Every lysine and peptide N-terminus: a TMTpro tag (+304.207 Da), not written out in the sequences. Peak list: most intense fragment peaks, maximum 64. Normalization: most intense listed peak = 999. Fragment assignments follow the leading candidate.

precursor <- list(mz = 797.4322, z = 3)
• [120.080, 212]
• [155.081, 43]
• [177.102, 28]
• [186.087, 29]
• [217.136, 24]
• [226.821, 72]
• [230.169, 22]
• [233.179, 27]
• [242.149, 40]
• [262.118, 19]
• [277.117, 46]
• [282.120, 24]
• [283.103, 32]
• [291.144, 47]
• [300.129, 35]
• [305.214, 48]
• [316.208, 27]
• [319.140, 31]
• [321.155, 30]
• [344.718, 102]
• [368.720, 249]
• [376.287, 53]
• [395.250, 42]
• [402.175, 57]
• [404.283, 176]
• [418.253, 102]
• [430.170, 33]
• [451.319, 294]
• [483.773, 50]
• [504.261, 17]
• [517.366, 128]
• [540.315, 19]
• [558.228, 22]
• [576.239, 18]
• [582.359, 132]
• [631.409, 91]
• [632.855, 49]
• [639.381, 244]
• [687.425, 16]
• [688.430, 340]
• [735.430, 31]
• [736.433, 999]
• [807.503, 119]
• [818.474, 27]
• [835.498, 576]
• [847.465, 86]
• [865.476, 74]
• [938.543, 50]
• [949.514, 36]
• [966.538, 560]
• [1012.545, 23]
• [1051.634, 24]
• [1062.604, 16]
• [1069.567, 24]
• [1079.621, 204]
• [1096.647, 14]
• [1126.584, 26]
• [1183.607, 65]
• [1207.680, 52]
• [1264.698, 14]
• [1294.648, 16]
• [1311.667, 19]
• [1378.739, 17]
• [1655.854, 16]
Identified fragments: 451.32 (y1) | 582.36 (y2) | 639.38 (y3) | 736.43 (y4) | 368.72 (y4++) | 865.48 (y5) | 1012.55 (y6) | 1069.57 (y7) | 1126.58 (y8) | 1183.61 (y9) | 1311.67 (y10) | 404.28 (b1) | 517.37 (b2) | 631.41 (b3) | 688.43 (b4) | 835.50 (b5) | 966.54 (b6) | 1079.62 (b7) | 1207.68 (b8) | 1264.70 (b9) | 1378.74 (b11) | 847.47 (y5-H2O) | 1294.65 (y10-NH3) | 818.47 (b5-NH3) | 949.51 (b6-NH3) | 1062.60 (b7-NH3) | 376.29 (a1) | 807.50 (a5) | 938.54 (a6) | 1051.63 (a7) | 155.08 (int(PG)) | 186.09 (int(QG)) | 242.15 (int(IQ)) | 262.12 (int(GGF)) | 277.12 (int(FE)) | 300.13 (int(QGGG)) | 319.14 (int(NGF)) | 120.08 (immonium F) | 305.21 (intact tag)
Sequence: VINGFMIQGGGFEPGMK
ID confidence: 0.99
Also possible: none
Mods: only the fixed ones; Molecular formula: C96[13C]14H174N22[15N]4O28S2; Bonds covered: 16 of 16; Stretches of unproven order: none

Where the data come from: Proteins were subjected to digestion with trypsin. Recorded on Orbitrap Fusion Lumos.